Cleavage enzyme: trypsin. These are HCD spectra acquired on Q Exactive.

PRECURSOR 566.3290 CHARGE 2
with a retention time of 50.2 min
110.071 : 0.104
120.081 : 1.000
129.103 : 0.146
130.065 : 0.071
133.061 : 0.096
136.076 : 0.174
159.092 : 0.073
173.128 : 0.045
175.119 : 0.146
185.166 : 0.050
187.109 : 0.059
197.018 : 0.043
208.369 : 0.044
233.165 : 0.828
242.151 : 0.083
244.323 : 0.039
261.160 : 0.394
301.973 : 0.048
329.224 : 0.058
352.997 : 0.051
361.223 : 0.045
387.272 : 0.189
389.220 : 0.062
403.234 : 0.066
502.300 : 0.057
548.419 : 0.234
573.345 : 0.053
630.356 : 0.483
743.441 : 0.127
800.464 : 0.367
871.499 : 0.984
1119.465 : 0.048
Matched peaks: y1 +R (175.12), y3 +VL (387.27), y7 (743.44), y8 +G (800.46), y9 +A (871.50), b2 +FL (261.16), b4 +AG (389.22), b5 +L (502.30), b7 +GA (630.36), a2 (233.17), a4 (361.22), LAG internal (242.15), immonium F (120.08)
Best candidate: FLAGLGADVLR - secure, 99%
Modified residues: none | Calculated monoisotopic mass: 1130.6448 Da | Precursor mass error: -1.2 ppm | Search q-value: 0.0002 | Precursor neutral mass: 1130.643 Da | Order taken from the database: F1-L2, G6-A7, V9-L10